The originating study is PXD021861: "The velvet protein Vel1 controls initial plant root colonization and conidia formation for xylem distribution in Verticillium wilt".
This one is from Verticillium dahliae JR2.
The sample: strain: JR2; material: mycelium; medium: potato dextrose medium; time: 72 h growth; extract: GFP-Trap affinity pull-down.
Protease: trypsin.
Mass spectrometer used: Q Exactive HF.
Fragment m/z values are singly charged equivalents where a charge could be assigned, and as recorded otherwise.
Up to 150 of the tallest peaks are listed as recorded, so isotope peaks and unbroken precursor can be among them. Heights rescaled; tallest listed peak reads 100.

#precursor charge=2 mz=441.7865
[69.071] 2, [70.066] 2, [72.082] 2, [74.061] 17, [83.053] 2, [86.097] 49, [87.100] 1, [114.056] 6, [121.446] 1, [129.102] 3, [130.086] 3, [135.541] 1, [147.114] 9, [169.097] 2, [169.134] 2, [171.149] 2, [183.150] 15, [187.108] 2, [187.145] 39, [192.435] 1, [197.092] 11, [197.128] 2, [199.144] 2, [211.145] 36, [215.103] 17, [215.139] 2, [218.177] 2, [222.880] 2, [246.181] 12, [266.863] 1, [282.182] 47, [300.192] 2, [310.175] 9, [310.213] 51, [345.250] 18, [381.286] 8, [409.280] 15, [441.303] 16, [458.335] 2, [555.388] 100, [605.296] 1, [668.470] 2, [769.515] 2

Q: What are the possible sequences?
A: (+42.01)-ATIPIVVK (high)

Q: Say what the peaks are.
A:
70.066: Imm-P
72.082: Imm-V
74.061: Imm-T
86.097: Imm-L/I
87.100: Imm-L/I+i
114.056: b1
129.102: y1-H2O
130.086: y1-NH3
147.114: y1
171.149: internal VV-CO
183.150: internal IP-CO
187.108: a2
187.145: internal TI-CO
197.092: b2-H2O
197.128: internal TI-H2O
199.144: internal VV
211.145: internal IP
215.103: b2
215.139: internal TI
246.181: y2
300.192: a3
310.175: b3-H2O
310.213: internal PIV
345.250: y3
409.280: internal PIVV
458.335: y4
555.388: y5
668.470: y6
769.515: y7

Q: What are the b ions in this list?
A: b1 and b2.

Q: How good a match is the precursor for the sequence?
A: theoretical_mz=441.7866; error=-0.2 ppm.

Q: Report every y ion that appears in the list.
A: y1, y2, y3, y4, y5, y6 and y7.

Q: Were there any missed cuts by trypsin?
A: No site was missed.